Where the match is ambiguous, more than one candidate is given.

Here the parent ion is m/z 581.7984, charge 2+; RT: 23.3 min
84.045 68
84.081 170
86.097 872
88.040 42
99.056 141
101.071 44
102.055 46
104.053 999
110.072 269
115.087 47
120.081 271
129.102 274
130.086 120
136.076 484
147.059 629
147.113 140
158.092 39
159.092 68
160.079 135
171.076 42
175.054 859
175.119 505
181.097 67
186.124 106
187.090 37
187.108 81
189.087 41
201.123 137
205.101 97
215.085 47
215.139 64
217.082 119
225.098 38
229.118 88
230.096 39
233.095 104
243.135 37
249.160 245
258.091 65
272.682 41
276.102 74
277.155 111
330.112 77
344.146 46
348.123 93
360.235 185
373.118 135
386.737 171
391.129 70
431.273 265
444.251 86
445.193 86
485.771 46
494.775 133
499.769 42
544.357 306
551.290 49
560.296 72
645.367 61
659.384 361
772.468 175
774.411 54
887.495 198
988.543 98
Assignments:
mz,ion
175.119,y1+
360.235,y3+
431.273,y4+
544.357,y5+
272.682,y5++
659.384,y6+
772.468,y7+
386.737,y7++
887.495,y8+
444.251,y8++
988.543,y9+
494.775,y9++
175.054,b1+
276.102,b2+
391.129,b3+
158.092,y1-NH3+
485.771,y9-H2O++
258.091,b2-H2O+
373.118,b3-H2O+
147.059,a1+
186.124,int(GK)
189.087,int(TD-CO)
201.123,int(DL-CO)
217.082,int(TD)
229.118,int(DL)
344.146,int(DLD)
445.193,int(TDLD)
84.081,imm(K-NH3)
86.097,imm(L/I)
88.040,imm(D)
104.053,imm(M)
Proposed peptides: {"(carb)-MTDLDLAGKR": "strong"}
Formula: C47H83N15O17S
Calculated monoisotopic mass: 1161.5812 Da
Error: +0.9 ppm
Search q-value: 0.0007
Species: Vibrio anguillarum
Measured neutral mass: 1161.582 Da

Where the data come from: The analysed material came from Vibrio anguillarum. For digestion, trypsin was used. These are HCD spectra acquired on Q Exactive.